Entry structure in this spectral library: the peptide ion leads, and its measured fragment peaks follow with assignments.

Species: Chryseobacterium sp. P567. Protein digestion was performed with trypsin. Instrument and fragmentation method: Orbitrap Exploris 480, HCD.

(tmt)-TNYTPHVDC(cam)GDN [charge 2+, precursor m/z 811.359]
BEGIN PEAKS
m/z:110.07, rel_int:11, label:imm H
m/z:114.37, rel_int:2
m/z:132.13, rel_int:3
m/z:133.04, rel_int:4, label:imm C(cam)
m/z:133.06, rel_int:5, label:y1
m/z:139.73, rel_int:3
m/z:148.26, rel_int:3
m/z:198.21, rel_int:3
m/z:202.08, rel_int:100
m/z:207.12, rel_int:21, label:int. PH-28
m/z:218.06, rel_int:4, label:int. C(cam)G
m/z:225.17, rel_int:3
m/z:230.17, rel_int:12, label:cleaved tag
m/z:235.12, rel_int:22, label:int. PH
m/z:237.13, rel_int:3, label:int. HV
m/z:242.08, rel_int:4
m/z:270.01, rel_int:3
m/z:276.06, rel_int:9, label:int. DC(cam)
m/z:288.60, rel_int:3
m/z:331.22, rel_int:6, label:b1
m/z:333.09, rel_int:11, label:int. DC(cam)G
m/z:334.19, rel_int:5, label:int. PHV
m/z:346.18, rel_int:20
m/z:352.16, rel_int:3, label:int. HVD
m/z:355.19, rel_int:14
m/z:375.14, rel_int:3, label:int. VDC(cam)
m/z:394.71, rel_int:3
m/z:403.71, rel_int:4
m/z:436.23, rel_int:6
m/z:445.26, rel_int:8, label:b2
m/z:448.11, rel_int:9, label:y4-17
m/z:449.21, rel_int:10, label:int. PHVD
m/z:458.25, rel_int:31
m/z:463.24, rel_int:3, label:b6-18(2+)
m/z:465.14, rel_int:5, label:y4
m/z:472.24, rel_int:51, label:b6(2+)
m/z:477.32, rel_int:5
m/z:507.78, rel_int:7
m/z:521.78, rel_int:9, label:b7(2+)
m/z:579.29, rel_int:35, label:b8(2+)
m/z:580.27, rel_int:3
m/z:580.33, rel_int:12, label:a3
m/z:608.32, rel_int:31, label:b3
m/z:613.80, rel_int:4
m/z:645.31, rel_int:4
m/z:659.31, rel_int:4, label:b9(2+)
m/z:665.35, rel_int:12
m/z:679.23, rel_int:3, label:y6
m/z:681.38, rel_int:13, label:a4
m/z:691.36, rel_int:15, label:b4-18
m/z:709.37, rel_int:93, label:b4
m/z:744.43, rel_int:3
m/z:745.33, rel_int:9, label:b11(2+)
m/z:781.29, rel_int:4
m/z:790.08, rel_int:3
m/z:802.35, rel_int:4, label:precursor-18(2+)
m/z:802.85, rel_int:8, label:precursor-17(2+)
m/z:816.29, rel_int:4, label:y7
m/z:896.31, rel_int:4
m/z:913.35, rel_int:12, label:y8
m/z:915.49, rel_int:9, label:a6
m/z:943.48, rel_int:25, label:b6
m/z:1014.56, rel_int:5
m/z:1042.55, rel_int:4, label:b7
m/z:1157.58, rel_int:3, label:b8
m/z:1164.66, rel_int:6
END PEAKS
Chance of being right: 0.99

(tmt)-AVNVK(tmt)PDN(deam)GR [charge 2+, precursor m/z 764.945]
BEGIN PEAKS
m/z:110.07, rel_int:2
m/z:112.09, rel_int:5, label:imm R-17
m/z:113.66, rel_int:2
m/z:116.07, rel_int:2
m/z:132.14, rel_int:2
m/z:152.42, rel_int:2
m/z:155.13, rel_int:3
m/z:157.13, rel_int:4
m/z:158.09, rel_int:3, label:y1-17
m/z:159.13, rel_int:3
m/z:172.57, rel_int:2
m/z:173.15, rel_int:3
m/z:175.12, rel_int:12, label:y1
m/z:175.16, rel_int:5
m/z:200.18, rel_int:2
m/z:202.08, rel_int:71
m/z:215.11, rel_int:3, label:y2-17
m/z:230.17, rel_int:41, label:cleaved tag
m/z:232.14, rel_int:100, label:y2
m/z:241.13, rel_int:2
m/z:273.21, rel_int:12, label:a1
m/z:279.71, rel_int:2
m/z:301.21, rel_int:23, label:b1
m/z:312.13, rel_int:2
m/z:330.14, rel_int:3, label:y3-17
m/z:337.41, rel_int:2
m/z:347.17, rel_int:52, label:y3
m/z:372.28, rel_int:5, label:a2
m/z:375.56, rel_int:2
m/z:377.28, rel_int:2
m/z:400.28, rel_int:17, label:b2
m/z:406.49, rel_int:2
m/z:417.30, rel_int:3
m/z:422.27, rel_int:2
m/z:485.83, rel_int:8, label:b5(2+)
m/z:508.29, rel_int:3, label:y7(2+)
m/z:514.32, rel_int:14, label:b3
m/z:559.25, rel_int:14, label:y5
m/z:571.37, rel_int:3, label:int. NVK(tmt)
m/z:585.39, rel_int:6, label:a4
m/z:591.86, rel_int:10, label:b7(2+)
m/z:613.39, rel_int:10, label:b4
m/z:614.85, rel_int:5, label:y9(2+)
m/z:649.38, rel_int:19, label:b8(2+)
m/z:677.89, rel_int:8, label:b9(2+)
m/z:685.37, rel_int:5, label:int. K(tmt)PDN(deam)
m/z:686.39, rel_int:7
m/z:686.89, rel_int:28
m/z:732.90, rel_int:7
m/z:734.93, rel_int:26
m/z:743.93, rel_int:4
m/z:747.43, rel_int:4
m/z:748.36, rel_int:3
m/z:755.94, rel_int:26, label:precursor-18(2+)
m/z:756.43, rel_int:65, label:precursor-17(2+)
m/z:784.45, rel_int:2
m/z:812.51, rel_int:2
m/z:813.53, rel_int:3
m/z:816.53, rel_int:4
m/z:882.52, rel_int:3
m/z:898.48, rel_int:5
m/z:916.50, rel_int:6, label:y6
m/z:942.65, rel_int:6, label:a5
m/z:970.64, rel_int:24, label:b5
m/z:997.55, rel_int:3
m/z:998.55, rel_int:3, label:y7-17
m/z:1015.57, rel_int:5, label:y7
m/z:1068.58, rel_int:2
m/z:1112.60, rel_int:3, label:y8-17
m/z:1129.61, rel_int:20, label:y8
m/z:1136.62, rel_int:3
m/z:1140.62, rel_int:6
m/z:1164.65, rel_int:2
m/z:1182.72, rel_int:32, label:b7
m/z:1211.66, rel_int:3, label:y9-17
m/z:1228.68, rel_int:12, label:y9
m/z:1297.75, rel_int:39, label:b8
m/z:1299.73, rel_int:13
m/z:1311.73, rel_int:3
m/z:1353.74, rel_int:9
m/z:1356.74, rel_int:6
m/z:1370.76, rel_int:19
m/z:1371.76, rel_int:50
END PEAKS
Chance of being right: 0.99

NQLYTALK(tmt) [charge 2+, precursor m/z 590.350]
BEGIN PEAKS
m/z:115.05, rel_int:8
m/z:132.08, rel_int:48
m/z:136.08, rel_int:11, label:imm Y
m/z:173.09, rel_int:1, label:int. TA
m/z:176.16, rel_int:2
m/z:181.06, rel_int:3
m/z:184.07, rel_int:4
m/z:197.13, rel_int:1
m/z:198.09, rel_int:3
m/z:202.08, rel_int:9
m/z:209.06, rel_int:11
m/z:214.15, rel_int:2, label:int. QL-28
m/z:215.11, rel_int:5, label:a2
m/z:224.14, rel_int:1
m/z:225.10, rel_int:3, label:b2-18
m/z:226.08, rel_int:37, label:b2-17
m/z:230.17, rel_int:21, label:cleaved tag
m/z:237.12, rel_int:1, label:int. YT-28
m/z:242.15, rel_int:1, label:int. QL
m/z:243.11, rel_int:100, label:b2
m/z:247.11, rel_int:2, label:int. YT-18
m/z:249.16, rel_int:4, label:int. LY-28
m/z:251.15, rel_int:1
m/z:252.13, rel_int:1
m/z:265.12, rel_int:2, label:int. YT
m/z:277.15, rel_int:2, label:int. LY
m/z:280.13, rel_int:2
m/z:293.16, rel_int:5
m/z:294.14, rel_int:2
m/z:297.16, rel_int:3
m/z:304.13, rel_int:1
m/z:311.17, rel_int:7
m/z:318.14, rel_int:3, label:int. YTA-18
m/z:321.16, rel_int:5
m/z:322.14, rel_int:3
m/z:328.20, rel_int:1, label:a3
m/z:336.15, rel_int:1, label:int. YTA
m/z:338.18, rel_int:4, label:b3-18
m/z:339.17, rel_int:13, label:b3-17
m/z:345.20, rel_int:1
m/z:356.19, rel_int:39, label:b3
m/z:359.25, rel_int:1, label:y1-17
m/z:360.19, rel_int:1, label:int. LYT-18
m/z:376.28, rel_int:55, label:y1
m/z:378.20, rel_int:2, label:int. LYT
m/z:387.20, rel_int:1
m/z:403.75, rel_int:2, label:y5-18(2+)
m/z:430.29, rel_int:1
m/z:431.23, rel_int:1
m/z:457.21, rel_int:2
m/z:471.22, rel_int:1
m/z:487.31, rel_int:3
m/z:489.36, rel_int:44, label:y2
m/z:560.40, rel_int:43, label:y3
m/z:568.24, rel_int:1
m/z:617.42, rel_int:2
m/z:643.43, rel_int:3, label:y4-18
m/z:661.44, rel_int:75, label:y4
m/z:671.42, rel_int:2
m/z:780.48, rel_int:2
m/z:806.50, rel_int:8, label:y5-18
m/z:824.51, rel_int:66, label:y5
m/z:834.49, rel_int:2
m/z:919.58, rel_int:2, label:y6-18
m/z:937.59, rel_int:30, label:y6
m/z:947.57, rel_int:2
END PEAKS
Chance of being right: 0.99

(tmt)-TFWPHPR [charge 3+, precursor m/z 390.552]
BEGIN PEAKS
m/z:110.07, rel_int:14, label:imm H
m/z:112.09, rel_int:3, label:imm R-17
m/z:115.09, rel_int:3
m/z:116.07, rel_int:2
m/z:120.08, rel_int:17, label:imm F
m/z:132.08, rel_int:6
m/z:136.08, rel_int:5
m/z:140.08, rel_int:2
m/z:157.11, rel_int:1, label:y1-18
m/z:158.09, rel_int:5, label:y1-17
m/z:159.09, rel_int:2
m/z:159.09, rel_int:100, label:imm W
m/z:162.10, rel_int:1
m/z:165.62, rel_int:2
m/z:166.06, rel_int:7
m/z:166.09, rel_int:1
m/z:169.08, rel_int:1
m/z:170.06, rel_int:3
m/z:173.15, rel_int:2
m/z:175.12, rel_int:35, label:y1
m/z:175.16, rel_int:2
m/z:176.16, rel_int:2
m/z:187.09, rel_int:9
m/z:188.16, rel_int:1
m/z:199.65, rel_int:1
m/z:202.08, rel_int:13
m/z:205.12, rel_int:5, label:y3(2+)
m/z:207.12, rel_int:6, label:int. PH-28
m/z:212.14, rel_int:3
m/z:230.17, rel_int:14, label:cleaved tag
m/z:235.12, rel_int:20, label:int. PH
m/z:248.18, rel_int:3
m/z:252.18, rel_int:1
m/z:253.64, rel_int:9, label:y4(2+)
m/z:254.16, rel_int:3, label:y2-18
m/z:255.14, rel_int:15, label:y2-17
m/z:263.11, rel_int:1
m/z:272.17, rel_int:54, label:y2
m/z:287.19, rel_int:5
m/z:303.22, rel_int:5, label:a1
m/z:309.68, rel_int:1
m/z:313.21, rel_int:3
m/z:316.70, rel_int:10
m/z:318.69, rel_int:16
m/z:329.24, rel_int:1
m/z:330.21, rel_int:1
m/z:331.19, rel_int:2
m/z:331.22, rel_int:38, label:b1
m/z:332.69, rel_int:3
m/z:338.17, rel_int:1, label:y5-17(2+)
m/z:343.25, rel_int:1
m/z:352.25, rel_int:2
m/z:366.24, rel_int:3
m/z:369.25, rel_int:1
m/z:372.20, rel_int:1
m/z:373.21, rel_int:3
m/z:375.24, rel_int:2
m/z:376.28, rel_int:6
m/z:377.24, rel_int:1
m/z:392.20, rel_int:3, label:y3-17
m/z:406.26, rel_int:2
m/z:409.23, rel_int:21, label:y3
m/z:423.79, rel_int:1
m/z:434.26, rel_int:5
m/z:435.74, rel_int:2
m/z:442.32, rel_int:1
m/z:450.29, rel_int:21, label:a2
m/z:460.28, rel_int:8, label:b2-18
m/z:464.80, rel_int:1
m/z:465.30, rel_int:1
m/z:468.31, rel_int:2
m/z:475.34, rel_int:2
m/z:477.29, rel_int:2
m/z:478.29, rel_int:62, label:b2
m/z:478.80, rel_int:2
m/z:488.32, rel_int:1
m/z:489.26, rel_int:2, label:y4-17
m/z:489.36, rel_int:2
m/z:491.28, rel_int:1
m/z:492.28, rel_int:2
m/z:495.31, rel_int:1
m/z:499.22, rel_int:2
m/z:506.28, rel_int:58, label:y4
m/z:507.85, rel_int:2
m/z:521.85, rel_int:1
m/z:535.31, rel_int:5
m/z:547.31, rel_int:1
m/z:620.37, rel_int:1
m/z:621.35, rel_int:2
m/z:622.36, rel_int:4
m/z:624.36, rel_int:2
m/z:632.36, rel_int:1
m/z:636.37, rel_int:14, label:a3
m/z:664.36, rel_int:24, label:b3
m/z:692.36, rel_int:2, label:y5
m/z:839.43, rel_int:1, label:y6
END PEAKS
Chance of being right: 0.99